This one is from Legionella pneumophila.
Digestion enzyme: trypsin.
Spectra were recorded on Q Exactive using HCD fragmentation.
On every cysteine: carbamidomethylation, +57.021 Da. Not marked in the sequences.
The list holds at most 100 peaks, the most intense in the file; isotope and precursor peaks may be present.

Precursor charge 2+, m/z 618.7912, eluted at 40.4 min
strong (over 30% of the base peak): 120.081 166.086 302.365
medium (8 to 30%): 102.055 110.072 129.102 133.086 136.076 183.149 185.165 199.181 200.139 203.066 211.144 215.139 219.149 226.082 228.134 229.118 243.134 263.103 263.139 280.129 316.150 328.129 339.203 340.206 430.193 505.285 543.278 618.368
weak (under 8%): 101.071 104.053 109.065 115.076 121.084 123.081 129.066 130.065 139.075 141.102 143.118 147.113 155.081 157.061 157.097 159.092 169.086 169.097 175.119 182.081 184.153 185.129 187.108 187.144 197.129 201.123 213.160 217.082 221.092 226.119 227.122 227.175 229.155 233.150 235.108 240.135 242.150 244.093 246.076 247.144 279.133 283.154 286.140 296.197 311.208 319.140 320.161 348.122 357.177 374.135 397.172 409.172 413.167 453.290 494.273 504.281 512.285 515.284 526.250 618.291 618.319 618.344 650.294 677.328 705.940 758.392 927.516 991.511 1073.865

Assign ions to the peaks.
166.086 y(1), 280.129 y(2), 409.172 y(3), 203.066 b(2), 316.150 b(3), 430.193 b(4), 543.278 b(5), 263.103 y(2)-NH3, 413.167 b(4)-NH3, 526.250 b(5)-NH3, 515.284 a(5), 286.140 EGV internal, 357.177 NIE internal, 102.055 imm E, 120.081 imm F, 121.084 imm F 13C

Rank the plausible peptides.
1. SDLNIEGVENF - very strong

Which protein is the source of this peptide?
PDZ domain-containing protein (C3928_06665, A0A2S6EZ41), residues 199 to 209 (shared; other genes: 5).

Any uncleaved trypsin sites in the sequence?
Count: 0.